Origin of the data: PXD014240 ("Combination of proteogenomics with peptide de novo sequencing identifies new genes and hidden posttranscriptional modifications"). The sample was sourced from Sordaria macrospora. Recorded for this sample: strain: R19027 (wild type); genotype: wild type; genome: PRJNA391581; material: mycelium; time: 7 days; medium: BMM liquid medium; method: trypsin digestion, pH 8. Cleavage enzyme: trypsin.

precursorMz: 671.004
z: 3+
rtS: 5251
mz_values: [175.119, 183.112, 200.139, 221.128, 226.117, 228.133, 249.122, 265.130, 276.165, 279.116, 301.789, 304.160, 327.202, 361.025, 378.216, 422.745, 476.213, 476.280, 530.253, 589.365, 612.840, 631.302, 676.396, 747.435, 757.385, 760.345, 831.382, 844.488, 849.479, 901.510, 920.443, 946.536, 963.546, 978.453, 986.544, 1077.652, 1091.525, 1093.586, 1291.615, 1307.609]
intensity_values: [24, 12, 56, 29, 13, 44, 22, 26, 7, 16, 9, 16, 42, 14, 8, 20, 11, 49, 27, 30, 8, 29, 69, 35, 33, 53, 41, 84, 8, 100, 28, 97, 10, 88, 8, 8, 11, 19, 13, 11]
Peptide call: NLVFM[Oxidation]VSDGMGPASLSLTR - about even; or NLVFMVSDGM[Oxidation]GPASLSLTR - less likely
Positional isomers that this scan does not fully resolve.
Protein match: Alkaline phosphatase (SMACR_01952, A0A8S8ZLL2)
Organism: Sordaria macrospora
Neutral mass: 2009.990 Da
Peak identities (first sequence): 175.119 = y1 | 200.139 = a2 | 226.117 = int GPA | 228.133 = b2 | 276.165 = y2 | 327.202 = b3 | 422.745 = y8++ | 476.280 = y4 | 589.365 = y5 | 676.396 = y6 | 747.435 = y7 | 844.488 = y8 | 901.510 = y9 | 1291.615 = y13